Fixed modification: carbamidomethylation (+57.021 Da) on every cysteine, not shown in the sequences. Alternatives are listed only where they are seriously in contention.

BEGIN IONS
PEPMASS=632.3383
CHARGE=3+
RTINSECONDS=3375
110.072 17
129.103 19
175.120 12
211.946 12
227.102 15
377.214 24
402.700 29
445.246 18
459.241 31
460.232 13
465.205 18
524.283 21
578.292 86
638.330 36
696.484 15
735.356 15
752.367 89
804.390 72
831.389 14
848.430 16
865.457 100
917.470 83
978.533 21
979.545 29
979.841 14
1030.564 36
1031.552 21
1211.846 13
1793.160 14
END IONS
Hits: {"PTEHIPEIILNNFTTR": 0.99}
Mods: none; Calculated monoisotopic mass: 1893.9949 Da; Error: -0.9 ppm; Intensity explained: 80%; Bond coverage: 10 of 15; Specificity: one end was not made by the enzyme
Peak annotations: y7 865.457; y6 752.367; b5 578.292; b8 917.470; b7 804.390; b9 1030.564; y5 638.330; b8(2+) 459.241; b7(2+) 402.700; y3 377.214; y8 978.533; y4 524.283; b4 465.205; immonium H 110.072; y7-NH3 848.430; internal-PE 227.102; y6-NH3 735.356; y1 175.120

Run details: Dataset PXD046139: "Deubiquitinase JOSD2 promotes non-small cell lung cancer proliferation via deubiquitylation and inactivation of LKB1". Taxonomy: Homo sapiens. Recorded for this sample: material: cell lysate affinity pull-down. enzyme=trypsin. Setup: Q Exactive Plus, HCD.